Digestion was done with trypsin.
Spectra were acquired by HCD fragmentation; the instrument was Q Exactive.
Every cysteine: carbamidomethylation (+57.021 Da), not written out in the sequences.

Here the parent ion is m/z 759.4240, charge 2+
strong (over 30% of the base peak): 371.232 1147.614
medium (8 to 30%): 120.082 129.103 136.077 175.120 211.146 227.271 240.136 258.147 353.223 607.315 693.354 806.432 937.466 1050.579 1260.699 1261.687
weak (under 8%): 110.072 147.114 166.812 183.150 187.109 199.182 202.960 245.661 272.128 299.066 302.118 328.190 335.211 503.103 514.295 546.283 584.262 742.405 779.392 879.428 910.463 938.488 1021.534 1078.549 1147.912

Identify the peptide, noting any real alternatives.
EKLPLMIFANWR
Probability: 99%
Runners-up: nothing close

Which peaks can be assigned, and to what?
ion	m/z
imm F	120.082
y1	175.120
int LP-CO	183.150
int LP	211.146
b2-H2O	240.136
b2	258.147
b3-H2O	353.223
b3	371.232
y4	546.283
y5	693.354
y6	806.432
y7	937.466
y9	1147.614
y10	1260.699